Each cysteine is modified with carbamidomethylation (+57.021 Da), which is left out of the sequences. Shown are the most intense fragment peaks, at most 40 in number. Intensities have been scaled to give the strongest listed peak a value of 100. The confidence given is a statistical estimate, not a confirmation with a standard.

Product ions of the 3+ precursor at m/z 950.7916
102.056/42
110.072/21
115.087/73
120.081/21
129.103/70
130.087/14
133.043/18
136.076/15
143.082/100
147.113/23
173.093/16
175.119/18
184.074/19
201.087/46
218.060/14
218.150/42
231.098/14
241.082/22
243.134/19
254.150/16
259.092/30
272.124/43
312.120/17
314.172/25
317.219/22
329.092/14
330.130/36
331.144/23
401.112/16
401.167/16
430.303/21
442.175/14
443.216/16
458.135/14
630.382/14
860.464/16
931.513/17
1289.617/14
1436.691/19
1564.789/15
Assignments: 143.08 b2, 115.09 a2, 129.10 y1-H2O, 201.09 AE internal, 272.12 b3, 102.06 imm(E), 218.15 y2, 330.13 AEE internal, 259.09 EE internal, 314.17 IEA internal, 331.14 CGI internal, 147.11 y1, 317.22 y3, 241.08 EE-H2O internal, 430.30 y4, 120.08 imm(F), 1436.69 y13, 243.13 IE internal, 133.04 imm(C(cam)), 312.12 AEE-H2O internal, 931.51 y9, 443.22 IEAE internal, 401.17 b4, 173.09 AT internal, 1564.79 y14, 1289.62 y12, 130.09 y1-NH3, 218.06 CG internal, 231.10 TE internal, 630.38 y6
Possible sequences:
1. AAEECGIEAELIKFDENATEAELVAK (0.99)
PTMs: only the fixed ones
Formula: C122H196N30O46S
Calculated monoisotopic mass: 2849.3641 Da
Precursor error: -3.9 ppm
Intensity explained: 84%
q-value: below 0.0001
Protein match: C-1-tetrahydrofolate synthase, cytoplasmic (NCU03877, V5IKQ3)
Protein's organism: Neurospora crassa
Order taken from the database: C5-I12, D15-N17, A18-E20, A21-E22

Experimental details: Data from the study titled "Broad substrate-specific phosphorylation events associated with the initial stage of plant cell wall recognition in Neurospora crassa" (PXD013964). Taxonomy: Neurospora crassa. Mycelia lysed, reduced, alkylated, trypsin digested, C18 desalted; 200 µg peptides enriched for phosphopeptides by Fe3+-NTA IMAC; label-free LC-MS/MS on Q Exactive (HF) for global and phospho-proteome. The sample: strain: FGSC 2489; genotype: wild type; medium: Vogel's salts, pre-grown on 2% sucrose; treatment: D-galacturonic acid + L-rhamnose; dose: 1 mM each; time: 2 minute. Peptides were generated by digestion with trypsin.